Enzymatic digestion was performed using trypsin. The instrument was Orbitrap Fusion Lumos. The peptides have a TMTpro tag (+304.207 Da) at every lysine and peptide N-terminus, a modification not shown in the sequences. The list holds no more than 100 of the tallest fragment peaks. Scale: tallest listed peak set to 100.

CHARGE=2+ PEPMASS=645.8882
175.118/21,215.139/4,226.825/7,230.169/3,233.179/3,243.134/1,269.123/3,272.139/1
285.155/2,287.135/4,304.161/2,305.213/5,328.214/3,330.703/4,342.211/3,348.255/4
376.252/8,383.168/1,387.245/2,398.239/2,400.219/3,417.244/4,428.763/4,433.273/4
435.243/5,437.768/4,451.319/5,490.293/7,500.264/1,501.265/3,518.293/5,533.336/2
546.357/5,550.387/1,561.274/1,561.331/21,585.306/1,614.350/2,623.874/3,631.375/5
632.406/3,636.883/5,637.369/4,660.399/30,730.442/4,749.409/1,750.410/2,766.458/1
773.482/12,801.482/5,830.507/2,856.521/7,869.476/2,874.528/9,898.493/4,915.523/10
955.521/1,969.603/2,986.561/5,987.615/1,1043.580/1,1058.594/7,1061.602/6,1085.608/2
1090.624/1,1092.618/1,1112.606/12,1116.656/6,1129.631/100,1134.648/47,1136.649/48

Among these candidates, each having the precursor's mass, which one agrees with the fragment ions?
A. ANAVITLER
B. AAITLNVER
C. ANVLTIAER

A fits best. Count of matched b and y ions: 16 for A, 6 for B and 8 for C.

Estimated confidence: near certain, 99%
Assignments:
| m/z | ion |
|---|---|
| 660.40 | b4 |
| 175.12 | y1 |
| 561.33 | b3 |
| 773.48 | b5 |
| 915.52 | y8 |
| 874.53 | b6 |
| 376.25 | b1 |
| 856.52 | b6-18 |
| 490.29 | b2 |
| 1116.66 | b8 |
| 801.48 | y7 |
| 518.29 | y4 |
| 636.88 | prec-18(2+) |
| 631.38 | y5 |
| 305.21 | cleaved tag |
| 287.14 | y2-17 |
| 417.24 | y3 |
| 730.44 | y6 |
| 348.26 | a1 |
| 637.37 | prec-17(2+) |
| 898.49 | y8-17 |
| 632.41 | a4 |
| 501.27 | y4-17 |
| 400.22 | y3-17 |
| 969.60 | b7-18 |
| 285.16 | int NAV |
| 533.34 | a3 |
| 398.24 | int NAVI |
| 614.35 | y5-17 |
| 304.16 | y2 |
| 987.62 | b7 |